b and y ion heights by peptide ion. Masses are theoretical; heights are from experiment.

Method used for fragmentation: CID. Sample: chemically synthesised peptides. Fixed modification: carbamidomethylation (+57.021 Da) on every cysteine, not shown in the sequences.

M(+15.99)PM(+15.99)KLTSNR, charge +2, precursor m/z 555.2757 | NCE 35
962.509 ... 148 [y8+]
935.432 ... 113 [b8+]
865.456 ... 167 [y7+]
734.358 ... 30 [b6+]
718.421 ... 390 [y6+]
633.310 ... 104 [b5+]
590.326 ... 592 [y5+]
520.226 ... 123 [b4+]
481.758 ... 235 [y8++]
477.242 ... 1000 [y4+]
433.232 ... 833 [y7++]
411.198 ... 138 [b7++]
392.131 ... 108 [b3+]
376.194 ... 200 [y3+]
367.682 ... 45 [b6++]
317.159 ... 20 [b5++]
289.162 ... 86 [y2+]
245.095 ... 96 [b2+]
175.119 ... 116 [y1+]

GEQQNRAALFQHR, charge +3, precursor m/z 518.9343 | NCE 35
1243.618 ... 7 [b11+]
1115.559 ... 9 [b10+]
968.491 ... 111 [b9+]
855.407 ... 147 [b8+]
842.463 ... 70 [y7+]
784.370 ... 50 [b7+]
771.426 ... 132 [y6+]
749.387 ... 12 [y12++]
713.333 ... 83 [b6+]
700.389 ... 422 [y5+]
690.842 ... 149 [b12++]
684.866 ... 1000 [y11++]
622.313 ... 98 [b11++]
620.837 ... 558 [y10++]
587.305 ... 672 [y4+]
558.283 ... 91 [b10++]
557.231 ... 306 [b5+]
556.807 ... 306 [y9++]
484.749 ... 236 [b9++]
443.188 ... 40 [b4+]
440.236 ... 340 [y3+]
428.207 ... 177 [b8++]
421.735 ... 31 [y7++]
392.688 ... 70 [b7++]
386.217 ... 107 [y6++]
357.170 ... 37 [b6++]
350.698 ... 180 [y5++]
315.130 ... 41 [b3+]
312.178 ... 133 [y2+]
294.156 ... 184 [y4++]
220.622 ... 6 [y3++]
187.071 ... 150 [b2+]
175.119 ... 80 [y1+]

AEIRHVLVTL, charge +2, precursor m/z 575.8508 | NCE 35
1019.600 ... 4 [b9+]
950.615 ... 12 [y8+]
918.552 ... 376 [b8+]
837.531 ... 15 [y7+]
819.484 ... 278 [b7+]
706.399 ... 180 [b6+]
681.429 ... 13 [y6+]
607.331 ... 47 [b5+]
544.370 ... 18 [y5+]
540.332 ... 10 [y9++]
510.303 ... 716 [b9++]
475.811 ... 97 [y8++]
470.272 ... 23 [b4+]
459.780 ... 1000 [b8++]
445.302 ... 194 [y4+]
419.269 ... 2 [y7++]
410.245 ... 515 [b7++]
353.703 ... 75 [b6++]
341.218 ... 1 [y6++]
332.218 ... 49 [y3+]
314.171 ... 37 [b3+]
304.169 ... 3 [b5++]
233.150 ... 176 [y2+]
201.087 ... 43 [b2+]